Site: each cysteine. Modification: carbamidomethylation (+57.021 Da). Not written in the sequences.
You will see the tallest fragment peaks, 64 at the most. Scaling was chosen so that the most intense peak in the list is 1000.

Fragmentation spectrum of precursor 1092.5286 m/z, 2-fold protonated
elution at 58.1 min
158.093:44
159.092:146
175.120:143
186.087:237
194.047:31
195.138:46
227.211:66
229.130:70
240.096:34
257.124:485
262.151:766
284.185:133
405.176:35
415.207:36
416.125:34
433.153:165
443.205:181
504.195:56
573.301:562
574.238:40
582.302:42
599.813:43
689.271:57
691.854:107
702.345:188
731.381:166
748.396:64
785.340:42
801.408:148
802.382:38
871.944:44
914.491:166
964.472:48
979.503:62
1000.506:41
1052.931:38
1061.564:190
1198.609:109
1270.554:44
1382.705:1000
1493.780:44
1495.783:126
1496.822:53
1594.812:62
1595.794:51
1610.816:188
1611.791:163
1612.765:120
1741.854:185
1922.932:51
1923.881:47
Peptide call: NAAWMDLPSHFIVEPVDSR
Confidence: very high, 99%
Mods: none | Formula: C98H146N26O29S | Monoisotopic mass: 2183.0470 Da | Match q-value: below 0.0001 | Measured neutral mass: 2183.043 Da | Order not shown by the fragments: N1-A2, P8-S9, P15-D17
Annotation:
158.093:44 "a2"
159.092:146 "imm(W)"
175.120:143 "y1"
186.087:237 "b2"
194.047:31 "n/a"
195.138:46 "n/a"
227.211:66 "n/a"
229.130:70 "a3"
240.096:34 "b3-17"
257.124:485 "b3"
262.151:766 "y2"
284.185:133 "n/a"
405.176:35 "n/a"
415.207:36 "a4"
416.125:34 "n/a"
433.153:165 "int WMD"
443.205:181 "b4"
504.195:56 "n/a"
573.301:562 "y5"
574.238:40 "b5"
582.302:42 "int PSHFI"
599.813:43 "y10^2"
689.271:57 "b6"
691.854:107 "y12^2"
702.345:188 "y6"
731.381:166 "n/a"
748.396:64 "y13^2"
785.340:42 "b7-17"
801.408:148 "y7"
802.382:38 "n/a"
871.944:44 "n/a"
914.491:166 "y8"
964.472:48 "y16^2"
979.503:62 "n/a"
1000.506:41 "n/a"
1052.931:38 "n/a"
1061.564:190 "y9"
1198.609:109 "y10"
1270.554:44 "b11"
1382.705:1000 "y12"
1493.780:44 "n/a"
1495.783:126 "y13"
1496.822:53 "n/a"
1594.812:62 "n/a"
1595.794:51 "n/a"
1610.816:188 "y14"
1611.791:163 "n/a"
1612.765:120 "n/a"
1741.854:185 "y15"
1922.932:51 "b17"
1923.881:47 "n/a"

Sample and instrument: Material from Myxococcus xanthus DK 1622 was analysed. Conditions of this sample: strain: DK1622 derivative. The peptides come from proteins digested with trypsin. Data acquired on Q Exactive.